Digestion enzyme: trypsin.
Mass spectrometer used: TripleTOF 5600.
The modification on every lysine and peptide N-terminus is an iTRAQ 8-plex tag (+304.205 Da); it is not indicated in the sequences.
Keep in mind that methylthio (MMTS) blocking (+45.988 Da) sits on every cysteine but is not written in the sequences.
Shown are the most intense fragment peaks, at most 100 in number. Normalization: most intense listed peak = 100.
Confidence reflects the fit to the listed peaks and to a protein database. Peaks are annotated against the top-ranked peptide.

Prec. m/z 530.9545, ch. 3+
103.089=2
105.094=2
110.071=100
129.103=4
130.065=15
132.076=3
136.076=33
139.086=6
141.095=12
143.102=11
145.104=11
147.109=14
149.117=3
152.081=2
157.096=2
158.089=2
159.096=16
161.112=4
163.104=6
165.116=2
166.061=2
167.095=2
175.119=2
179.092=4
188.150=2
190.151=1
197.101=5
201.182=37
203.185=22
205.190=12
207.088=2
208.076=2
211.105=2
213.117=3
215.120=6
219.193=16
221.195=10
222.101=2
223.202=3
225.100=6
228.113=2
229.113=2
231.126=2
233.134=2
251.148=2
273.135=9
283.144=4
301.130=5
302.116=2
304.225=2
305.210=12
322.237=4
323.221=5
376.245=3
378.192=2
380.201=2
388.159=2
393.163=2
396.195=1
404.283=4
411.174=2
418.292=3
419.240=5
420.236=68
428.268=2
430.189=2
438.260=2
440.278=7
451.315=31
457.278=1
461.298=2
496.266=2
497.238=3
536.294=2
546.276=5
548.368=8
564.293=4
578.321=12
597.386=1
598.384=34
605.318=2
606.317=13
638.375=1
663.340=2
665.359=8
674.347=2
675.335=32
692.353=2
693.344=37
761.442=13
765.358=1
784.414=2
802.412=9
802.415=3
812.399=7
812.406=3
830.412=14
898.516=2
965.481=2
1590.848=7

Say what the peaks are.
- 110.07: imm. H
- 420.24: b1
- 693.34: b3
- 598.38: y2
- 136.08: imm. Y
- 675.34: b3-H2O
- 451.32: y1
- 830.41: b4
- 761.44: y3
- 606.32: b2
- 578.32: a2
- 305.21: whole tag
- 802.41: a4
- 273.14: int. HY-CO
- 665.36: a3
- 812.40: b4-H2O
- 1590.85: p
- 301.13: int. HY
- 497.24: b5^2
- 898.52: y4
- 388.16: int. SHY
- 393.16: int. WSH-H2O
- 411.17: int. WSH

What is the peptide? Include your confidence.
DWSHYFK (confidence 99%)